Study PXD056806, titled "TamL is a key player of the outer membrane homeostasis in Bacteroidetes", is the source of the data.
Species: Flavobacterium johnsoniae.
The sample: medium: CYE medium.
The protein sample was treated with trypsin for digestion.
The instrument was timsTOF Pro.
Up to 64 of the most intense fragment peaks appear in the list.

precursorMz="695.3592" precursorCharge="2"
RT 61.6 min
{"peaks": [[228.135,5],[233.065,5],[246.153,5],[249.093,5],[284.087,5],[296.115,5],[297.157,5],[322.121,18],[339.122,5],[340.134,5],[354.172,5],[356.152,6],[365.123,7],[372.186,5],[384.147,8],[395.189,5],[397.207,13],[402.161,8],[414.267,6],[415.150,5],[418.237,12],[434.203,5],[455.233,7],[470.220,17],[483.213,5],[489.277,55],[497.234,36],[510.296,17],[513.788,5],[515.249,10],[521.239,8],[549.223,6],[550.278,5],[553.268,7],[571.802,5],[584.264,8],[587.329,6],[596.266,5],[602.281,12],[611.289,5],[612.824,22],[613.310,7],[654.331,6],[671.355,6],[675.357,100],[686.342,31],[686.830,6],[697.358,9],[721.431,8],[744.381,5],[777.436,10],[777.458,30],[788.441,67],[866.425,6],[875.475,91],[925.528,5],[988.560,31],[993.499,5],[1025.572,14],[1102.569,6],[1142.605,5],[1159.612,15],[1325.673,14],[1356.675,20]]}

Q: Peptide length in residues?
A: 13 residues.

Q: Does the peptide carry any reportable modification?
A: None to report.

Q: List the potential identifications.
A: ETGNLSLWATAAR
Reliability: firm

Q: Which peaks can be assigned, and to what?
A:
- 246.153: y2
- 418.237: y4
- 489.277: y5
- 675.357: y6
- 788.441: y7
- 875.475: y8
- 988.560: y9
- 1159.612: y11
- 402.161: b4
- 515.249: b5
- 602.281: b6
- 1142.605: y11-NH3
- 571.802: y11-NH3++
- 384.147: b4-H2O
- 497.234: b5-H2O
- 584.264: b6-H2O
- 697.358: b7-H2O
- 686.342: precursor-H2O++
- 228.135: NL internal
- 372.186: GNLS internal

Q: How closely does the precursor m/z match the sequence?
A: The error is -0.7 ppm, given a calculated m/z of 695.3597.

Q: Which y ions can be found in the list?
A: y2, y4, y5, y6, y7, y8, y9 and y11.

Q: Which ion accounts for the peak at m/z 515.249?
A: The m/z 515.249 peak is b5, meaning the first 5 residues (ETGNL), charge 1+.